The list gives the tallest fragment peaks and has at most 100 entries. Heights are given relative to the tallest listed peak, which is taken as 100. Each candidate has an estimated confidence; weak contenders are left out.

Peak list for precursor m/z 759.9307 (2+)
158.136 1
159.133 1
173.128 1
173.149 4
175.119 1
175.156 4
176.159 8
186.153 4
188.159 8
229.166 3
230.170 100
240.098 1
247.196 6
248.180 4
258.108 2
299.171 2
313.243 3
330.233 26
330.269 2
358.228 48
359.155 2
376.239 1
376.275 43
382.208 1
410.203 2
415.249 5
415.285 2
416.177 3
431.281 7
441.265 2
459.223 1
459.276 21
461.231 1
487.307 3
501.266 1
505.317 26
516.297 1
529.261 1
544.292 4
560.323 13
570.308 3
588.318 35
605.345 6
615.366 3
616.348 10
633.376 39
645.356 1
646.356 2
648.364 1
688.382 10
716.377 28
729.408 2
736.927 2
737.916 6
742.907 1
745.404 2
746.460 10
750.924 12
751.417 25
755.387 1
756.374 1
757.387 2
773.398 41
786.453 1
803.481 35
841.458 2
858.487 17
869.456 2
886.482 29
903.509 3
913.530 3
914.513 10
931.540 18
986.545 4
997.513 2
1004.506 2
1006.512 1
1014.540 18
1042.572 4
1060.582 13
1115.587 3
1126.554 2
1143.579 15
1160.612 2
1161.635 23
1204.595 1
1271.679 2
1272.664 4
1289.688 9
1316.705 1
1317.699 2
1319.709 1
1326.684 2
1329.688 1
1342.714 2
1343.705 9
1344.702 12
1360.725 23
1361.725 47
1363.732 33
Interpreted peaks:
376.275  y1
505.317  y2
633.376  y3
746.460  y4
803.481  y5
931.540  y6
1060.582  y7
1161.635  y8
358.228  b1
459.276  b2
588.318  b3
716.377  b4
773.398  b5
886.482  b6
1014.540  b7
1143.579  b8
487.307  y2-H2O
615.366  y3-H2O
616.348  y3-NH3
786.453  y5-NH3
913.530  y6-H2O
914.513  y6-NH3
1042.572  y7-H2O
441.265  b2-H2O
570.308  b3-H2O
755.387  b5-H2O
756.374  b5-NH3
869.456  b6-NH3
997.513  b7-NH3
1126.554  b8-NH3
330.233  a1
431.281  a2
560.323  a3
688.382  a4
745.404  a5
858.487  a6
986.545  a7
1115.587  a8
750.924  prec-H2O 2+
751.417  prec-NH3 2+
240.098  int(EQ-H2O)
258.108  int(EQ)
299.171  int(QGI)
359.155  int(TEQ)
416.177  int(TEQG)
230.170  cleaved tag
Candidates: {"[TMT6plex]-QTEQGIQEK[TMT6plex]": "very strong, 99%"}
Chemical formula: C59[13C]8H113N15[15N]2O22; Intensity explained: 74%; Cleavages seen: 8 of 8; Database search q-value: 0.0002; Protein: Golgin-245 (Golgin245, Q9W1R3); Position in protein: 1037-1045; Observed mass: 1517.847 Da; Order not shown by the fragments: none

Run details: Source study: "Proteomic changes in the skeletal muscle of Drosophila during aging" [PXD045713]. The biological source of the sample is Drosophila melanogaster. Digest: trypsin. Precursors were fragmented using HCD; instrument: Orbitrap Fusion.